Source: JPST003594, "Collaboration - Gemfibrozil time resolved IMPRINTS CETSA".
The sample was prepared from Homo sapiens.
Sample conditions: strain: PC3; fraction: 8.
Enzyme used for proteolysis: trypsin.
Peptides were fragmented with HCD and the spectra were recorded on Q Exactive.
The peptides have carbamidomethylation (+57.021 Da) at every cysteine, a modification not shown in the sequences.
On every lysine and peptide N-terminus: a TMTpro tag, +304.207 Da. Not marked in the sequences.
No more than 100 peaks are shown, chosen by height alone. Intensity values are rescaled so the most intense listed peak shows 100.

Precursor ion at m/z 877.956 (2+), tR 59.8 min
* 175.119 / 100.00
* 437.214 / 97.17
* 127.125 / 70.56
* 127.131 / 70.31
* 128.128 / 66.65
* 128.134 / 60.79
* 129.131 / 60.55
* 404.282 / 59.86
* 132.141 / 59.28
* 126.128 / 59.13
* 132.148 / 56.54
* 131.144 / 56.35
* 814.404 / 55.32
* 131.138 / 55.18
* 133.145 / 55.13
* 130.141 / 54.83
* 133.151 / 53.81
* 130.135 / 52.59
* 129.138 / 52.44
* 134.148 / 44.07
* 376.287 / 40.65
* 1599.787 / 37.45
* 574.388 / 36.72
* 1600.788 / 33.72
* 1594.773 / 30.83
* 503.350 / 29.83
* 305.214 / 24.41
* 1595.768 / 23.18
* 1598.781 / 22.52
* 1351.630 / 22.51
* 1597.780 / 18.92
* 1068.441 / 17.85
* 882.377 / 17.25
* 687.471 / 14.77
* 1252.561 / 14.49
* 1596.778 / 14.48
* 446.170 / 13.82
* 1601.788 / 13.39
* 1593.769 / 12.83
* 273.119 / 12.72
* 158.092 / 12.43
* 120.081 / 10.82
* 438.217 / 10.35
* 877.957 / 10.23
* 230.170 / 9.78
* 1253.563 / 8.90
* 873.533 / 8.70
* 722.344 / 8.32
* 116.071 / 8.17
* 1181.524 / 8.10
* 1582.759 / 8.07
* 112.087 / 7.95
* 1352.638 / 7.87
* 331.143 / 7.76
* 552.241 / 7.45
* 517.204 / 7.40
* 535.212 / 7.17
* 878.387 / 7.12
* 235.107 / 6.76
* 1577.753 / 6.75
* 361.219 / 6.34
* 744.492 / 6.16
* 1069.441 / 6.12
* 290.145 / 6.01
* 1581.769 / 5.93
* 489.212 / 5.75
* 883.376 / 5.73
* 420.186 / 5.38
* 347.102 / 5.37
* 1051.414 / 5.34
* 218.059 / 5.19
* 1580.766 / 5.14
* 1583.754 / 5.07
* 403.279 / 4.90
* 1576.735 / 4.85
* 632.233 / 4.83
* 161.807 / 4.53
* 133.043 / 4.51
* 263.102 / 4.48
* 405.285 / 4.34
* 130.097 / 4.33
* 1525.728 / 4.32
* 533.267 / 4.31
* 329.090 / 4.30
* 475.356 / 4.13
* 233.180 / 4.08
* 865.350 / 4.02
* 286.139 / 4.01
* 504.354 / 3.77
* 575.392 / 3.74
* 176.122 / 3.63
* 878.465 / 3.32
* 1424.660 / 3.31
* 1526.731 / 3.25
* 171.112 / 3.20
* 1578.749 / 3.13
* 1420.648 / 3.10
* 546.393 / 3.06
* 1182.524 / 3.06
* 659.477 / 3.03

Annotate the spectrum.
175.12 y1
290.15 y2
437.21 y3
552.24 y4
722.34 y6
882.38 y7
1068.44 y9
1181.52 y10
1252.56 y11
1351.63 y12
404.28 b1
503.35 b2
574.39 b3
687.47 b4
744.49 b5
873.53 b6
158.09 y1-NH3
273.12 y2-NH3
420.19 y3-NH3
535.21 y4-NH3
865.35 y7-NH3
1051.41 y9-NH3
376.29 a1
475.36 a2
546.39 a3
659.48 a4
877.96 precursor++
171.11 int(VA)
218.06 int(CG)
235.11 int(DF-CO)
263.10 int(DF)
286.14 int(GLD)
329.09 int(GEC-H2O)
331.14 int(CGL)
347.10 int(GEC)
446.17 int(CGLD)
112.09 Imm-R-NH3
120.08 Imm-F
133.04 Imm-C(cam)
305.21 cleaved tag
126.13 reporter
127.13 reporter
127.13 reporter
128.13 reporter
128.13 reporter
129.13 reporter
129.14 reporter
130.14 reporter
130.14 reporter
131.14 reporter
131.14 reporter
132.14 reporter
132.15 reporter
133.15 reporter
133.15 reporter
134.15 reporter
176.12 y1 13C
405.29 b1 13C
438.22 y3 13C
504.35 b2 13C
575.39 b3 13C
878.47 precursor++ 13C
883.38 y7 13C
1069.44 y9 13C
1182.52 y10 13C
1253.56 y11 13C
1352.64 y12 13C

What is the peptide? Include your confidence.
VVAIGECGLDFDR
Confidence: 99%

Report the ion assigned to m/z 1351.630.
For m/z 1351.630, the assignment is y12: the last 12 residues (VAIGECGLDFDR), charge 1+.

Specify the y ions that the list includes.
y1, y2, y3, y4, y6, y7, y9, y10, y11 and y12.

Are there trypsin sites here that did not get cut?
No.